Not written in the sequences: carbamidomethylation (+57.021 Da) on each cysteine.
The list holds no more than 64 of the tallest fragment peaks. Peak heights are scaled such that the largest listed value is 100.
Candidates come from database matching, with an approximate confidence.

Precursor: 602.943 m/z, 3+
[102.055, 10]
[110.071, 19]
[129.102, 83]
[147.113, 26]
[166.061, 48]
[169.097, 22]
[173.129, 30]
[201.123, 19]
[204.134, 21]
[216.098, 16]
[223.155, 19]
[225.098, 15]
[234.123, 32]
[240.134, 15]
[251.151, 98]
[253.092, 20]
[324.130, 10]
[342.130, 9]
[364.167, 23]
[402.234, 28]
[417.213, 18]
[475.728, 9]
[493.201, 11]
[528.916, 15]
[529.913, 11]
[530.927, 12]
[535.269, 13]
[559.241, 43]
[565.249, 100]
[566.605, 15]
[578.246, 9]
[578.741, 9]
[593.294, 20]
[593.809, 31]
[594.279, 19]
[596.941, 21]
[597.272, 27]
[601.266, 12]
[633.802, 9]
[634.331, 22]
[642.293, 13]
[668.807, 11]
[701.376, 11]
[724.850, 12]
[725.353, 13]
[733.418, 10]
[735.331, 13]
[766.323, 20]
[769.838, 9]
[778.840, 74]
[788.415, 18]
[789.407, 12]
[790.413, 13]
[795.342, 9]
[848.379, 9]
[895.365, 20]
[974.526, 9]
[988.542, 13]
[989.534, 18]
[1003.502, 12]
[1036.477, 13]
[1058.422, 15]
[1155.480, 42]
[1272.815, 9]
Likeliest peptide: IHSGEKPYECIECGK (99%)
Modifications: only the fixed ones; Calculated mass: 1805.8077 Da; Matched intensity: 51%; Backbone bonds with an ion: 13 of 14; Measured neutral mass: 1805.807 Da
What each peak is: imm(E) (102.055); imm(H) (110.071); y1-H2O (129.102); y1 (147.113); y2 (204.134); a2 (223.155); b2 (251.151); y3 (364.167); y4 (493.201); y14+++ (565.249); y9++ (578.246); precursor-H2O+++ (596.941); precursor-NH3+++ (597.272); b10++ (601.266); b6-H2O (634.331); y10++ (642.293); y12++ (735.331); y6 (766.323); y13-H2O++ (769.838); y13++ (778.840); y7 (895.365); y8 (1058.422); y9 (1155.480)

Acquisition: Experimental condition: run type: standard. Ion dissociation was performed by HCD. Material: synthetic peptides.